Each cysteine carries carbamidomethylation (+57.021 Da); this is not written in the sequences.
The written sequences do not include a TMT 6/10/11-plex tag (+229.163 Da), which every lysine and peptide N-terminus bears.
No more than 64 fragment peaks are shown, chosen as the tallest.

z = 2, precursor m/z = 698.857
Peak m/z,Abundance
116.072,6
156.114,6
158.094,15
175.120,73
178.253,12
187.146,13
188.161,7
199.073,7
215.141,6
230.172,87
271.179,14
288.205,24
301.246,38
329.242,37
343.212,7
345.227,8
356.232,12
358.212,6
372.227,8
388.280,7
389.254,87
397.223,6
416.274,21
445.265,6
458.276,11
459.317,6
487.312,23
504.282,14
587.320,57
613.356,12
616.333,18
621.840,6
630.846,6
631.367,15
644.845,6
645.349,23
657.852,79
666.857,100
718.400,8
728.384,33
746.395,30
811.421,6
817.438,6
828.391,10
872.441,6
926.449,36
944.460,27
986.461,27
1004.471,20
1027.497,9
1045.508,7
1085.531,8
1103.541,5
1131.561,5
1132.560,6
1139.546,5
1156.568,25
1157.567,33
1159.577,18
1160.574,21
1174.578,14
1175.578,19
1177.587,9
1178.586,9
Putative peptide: VSAQDM(+31.99)DTLR
ID confidence: probable
Could also be: none in contention
Mods: dioxidation on M6 | Elemental formula: C53[13C]4H98N15[15N]O22S | Calculated monoisotopic mass: 1395.6867 Da | Share of listed intensity explained: 35% | Backbone bonds with an ion: 7 of 9 | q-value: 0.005 | Protein: Alanine--tRNA ligase (alaS, Q24UT2) | Residues: 777-786 | Organism: Desulfitobacterium hafniense | Measured neutral mass: 1395.699 Da | Order taken from the database: Q4-M6
Labelled peaks: 389.25 is y3, 230.17 is tag ion, 175.12 is y1, 301.25 is a1, 329.24 is b1, 288.21 is y2, 487.31 is b3, 416.27 is b2, 158.09 is y1-NH3, 271.18 is y2-NH3, 504.28 is y4, 372.23 is y3-NH3, 388.28 is a2, 459.32 is a3

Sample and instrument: Source species: Desulfitobacterium hafniense DCB-2. Conditions of this sample: strain: DCB-2; material: cells; extract: OFF-Gel peptide fraction; fraction: 01. Protein digestion was performed with trypsin. Acquired on Orbitrap Fusion Lumos with HCD.